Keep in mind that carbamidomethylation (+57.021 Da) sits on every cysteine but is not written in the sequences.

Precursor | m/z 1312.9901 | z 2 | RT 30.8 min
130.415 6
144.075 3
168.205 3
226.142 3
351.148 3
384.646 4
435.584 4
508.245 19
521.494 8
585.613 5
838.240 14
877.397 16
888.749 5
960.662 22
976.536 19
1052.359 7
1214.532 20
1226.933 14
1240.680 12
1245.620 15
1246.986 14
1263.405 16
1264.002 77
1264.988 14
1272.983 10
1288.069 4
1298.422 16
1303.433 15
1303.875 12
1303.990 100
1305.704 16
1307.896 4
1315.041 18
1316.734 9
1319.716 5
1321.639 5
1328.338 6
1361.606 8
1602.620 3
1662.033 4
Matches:
* ENVEY(+79.97)IEREESDGEY(+79.97)DEFGR, very low
* ENVEYIEREES(+79.97)DGEY(+79.97)DEFGR, very low
Localization is not certain.
What each peak is (first sequence): 508.245 (y4), 1052.359 (y8), 1264.002 (prec-H3PO4++), 1303.990 (prec-H2O++)

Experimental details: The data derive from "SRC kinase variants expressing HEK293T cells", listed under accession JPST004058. In terms of species, the sample is from Homo sapiens. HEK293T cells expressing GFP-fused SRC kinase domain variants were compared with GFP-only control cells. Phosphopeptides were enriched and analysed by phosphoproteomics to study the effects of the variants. Recorded for this sample: strain: HEK293T; material: cell lysate; extract: TiO2 phosphopeptide enrichment. Proteins were proteolysed with trypsin.